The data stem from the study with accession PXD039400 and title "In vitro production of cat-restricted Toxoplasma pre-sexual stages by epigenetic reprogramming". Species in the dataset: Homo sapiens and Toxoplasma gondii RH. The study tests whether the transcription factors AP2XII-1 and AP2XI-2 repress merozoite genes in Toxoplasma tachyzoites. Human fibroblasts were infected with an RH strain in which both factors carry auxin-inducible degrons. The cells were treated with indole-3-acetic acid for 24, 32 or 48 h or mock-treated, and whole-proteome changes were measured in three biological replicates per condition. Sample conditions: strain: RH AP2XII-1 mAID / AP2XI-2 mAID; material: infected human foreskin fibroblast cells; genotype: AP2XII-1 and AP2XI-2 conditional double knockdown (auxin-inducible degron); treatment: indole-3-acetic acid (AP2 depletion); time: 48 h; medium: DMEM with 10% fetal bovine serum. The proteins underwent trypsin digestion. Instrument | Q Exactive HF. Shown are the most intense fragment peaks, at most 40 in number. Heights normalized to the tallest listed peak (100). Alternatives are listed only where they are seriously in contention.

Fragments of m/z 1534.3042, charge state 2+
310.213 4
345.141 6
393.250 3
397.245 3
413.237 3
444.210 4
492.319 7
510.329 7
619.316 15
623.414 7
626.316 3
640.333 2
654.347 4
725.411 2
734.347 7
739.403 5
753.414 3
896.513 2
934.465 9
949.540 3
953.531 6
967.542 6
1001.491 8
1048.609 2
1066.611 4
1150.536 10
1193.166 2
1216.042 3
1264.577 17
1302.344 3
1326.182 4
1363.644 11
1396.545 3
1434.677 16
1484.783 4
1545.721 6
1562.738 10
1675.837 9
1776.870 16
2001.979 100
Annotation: {"y5": 619.316, "y6": 734.347, "y8": 934.465, "y10": 1150.536, "y11": 1264.577, "y12": 1363.644, "y13": 1434.677, "y14": 1562.738, "y15": 1675.837, "y16": 1776.870, "y19": 2001.979, "y19^2": 1001.491, "b4": 345.141, "b5": 444.210, "b7": 654.347, "b8": 753.414, "b10": 953.531, "b11": 1066.611, "y14-17": 1545.721, "b11-18": 1048.609, "internal-VPI": 310.213, "internal-PIVS": 397.245, "internal-PIVSL": 510.329, "internal-PIVSLL": 623.414}
Top candidate: GTDAVPIVSLLPGATLQAVNSETVDQSTQR (confidence 0.99)
Modified residues: none | Bonds covered: 16 of 29 | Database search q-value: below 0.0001 | Organism: Toxoplasma gondii | Order taken from the database: G1-A4, P6-I7, S9-L10, P12-A14, S21-E22, T23-V24, Q26-R30